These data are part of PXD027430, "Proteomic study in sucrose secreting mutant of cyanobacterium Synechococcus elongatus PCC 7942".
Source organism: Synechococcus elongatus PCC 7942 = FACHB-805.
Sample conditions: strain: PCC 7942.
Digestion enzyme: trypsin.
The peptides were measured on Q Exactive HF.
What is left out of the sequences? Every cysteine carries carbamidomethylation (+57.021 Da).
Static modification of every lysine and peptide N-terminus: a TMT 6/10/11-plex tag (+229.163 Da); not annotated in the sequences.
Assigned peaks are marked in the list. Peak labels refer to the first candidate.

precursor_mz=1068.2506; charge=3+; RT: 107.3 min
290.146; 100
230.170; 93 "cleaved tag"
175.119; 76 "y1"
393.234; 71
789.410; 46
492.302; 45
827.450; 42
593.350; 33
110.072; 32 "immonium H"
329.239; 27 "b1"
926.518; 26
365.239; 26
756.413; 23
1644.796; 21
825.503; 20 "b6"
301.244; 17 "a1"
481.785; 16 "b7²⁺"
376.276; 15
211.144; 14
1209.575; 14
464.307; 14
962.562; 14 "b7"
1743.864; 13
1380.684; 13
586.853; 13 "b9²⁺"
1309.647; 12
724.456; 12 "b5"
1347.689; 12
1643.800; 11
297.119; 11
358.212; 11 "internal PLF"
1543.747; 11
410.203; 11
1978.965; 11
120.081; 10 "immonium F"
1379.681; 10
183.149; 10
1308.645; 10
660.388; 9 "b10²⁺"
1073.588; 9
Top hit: VPALNTHPLFIQDLSDLVEQTLEQPR 90%
Formula: C141[13C]4H233N36[15N]O44
Calculated mass: 3201.7237 Da
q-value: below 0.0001
From protein: Ferrochelatase (hemH, Q31S00)
Protein's organism: Synechococcus elongatus
Residues the ladder does not order: P2-N5, P8-L9, I11-P25
Likely co-fragmented peptide: YVTYAVFTGDASILDDR (2+, m/z 1068.05): 290.15 [y2], 492.30 [b2], 593.35 [b3], 756.41 [b4], 789.41 [y7], 827.45 [b5], 926.52 [b6], 1073.59 [b7], 1209.58 [y11], 1308.65 [y12], 1379.68 [y13], 1643.80 [y15]